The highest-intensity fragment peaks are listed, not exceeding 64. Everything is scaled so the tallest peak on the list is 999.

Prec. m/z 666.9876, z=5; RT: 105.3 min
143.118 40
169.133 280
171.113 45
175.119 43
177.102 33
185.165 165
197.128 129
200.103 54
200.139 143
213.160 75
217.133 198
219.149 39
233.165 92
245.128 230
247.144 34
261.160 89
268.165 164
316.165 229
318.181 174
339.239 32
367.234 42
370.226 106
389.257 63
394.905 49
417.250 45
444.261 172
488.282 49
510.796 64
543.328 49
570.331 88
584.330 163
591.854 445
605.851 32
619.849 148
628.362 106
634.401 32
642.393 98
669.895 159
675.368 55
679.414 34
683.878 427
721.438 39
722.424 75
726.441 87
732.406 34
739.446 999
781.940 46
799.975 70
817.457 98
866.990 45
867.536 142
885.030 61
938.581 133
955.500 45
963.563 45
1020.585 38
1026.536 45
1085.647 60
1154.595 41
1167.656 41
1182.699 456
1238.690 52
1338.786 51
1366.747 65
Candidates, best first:
* VLGKHVSLEGFAQPVAVFLGVPFAKPPLGSLR (prob. 0.99)
Monoisotopic mass: 3329.9016 Da
Mass error: -0.0 ppm
Bonds covered: 21 of 31
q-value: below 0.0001
Matched peaks:
ion	m/z
internal LG-CO	143.118
internal PV-CO	169.133
internal LG	171.113
y(1)	175.119
a(2)	185.165
internal PV	197.128
internal AQ	200.103
internal AK	200.139
b(2)	213.160
internal PF-CO	217.133
internal VF-CO	219.149
internal FL-CO	233.165
internal PF	245.128
internal VF	247.144
internal FL	261.160
internal PVA	268.165
internal PFA	316.165
internal AVF	318.181
internal PVAV	367.234
y(7)(2+)	370.226
y(11)(3+)	394.905
internal VAVF	417.250
internal PFAK	444.261
b(10)(2+)	510.796
y(10)(2+)	543.328
b(11)(2+)	584.330
y(11)(2+)	591.854
b(12)(2+)	619.849
b(6)	634.401
y(6)	642.393
y(13)(2+)	669.895
b(13)-NH3(2+)	675.368
b(13)(2+)	683.878
b(7)	721.438
y(7)-NH3	722.424
y(14)(2+)	726.441
b(14)(2+)	732.406
y(7)	739.446
b(15)(2+)	781.940
y(15)(2+)	799.975
b(16)(2+)	817.457
b(17)(2+)	866.990
y(8)	867.536
y(17)(2+)	885.030
y(9)	938.581
b(9)	963.563
b(10)	1020.585
y(10)	1085.647
b(11)	1167.656
y(11)	1182.699
b(12)	1238.690
y(13)	1338.786
b(13)	1366.747

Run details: Species sampled: Equus caballus. Proteins were subjected to digestion with trypsin. Fragmentation was carried out by HCD.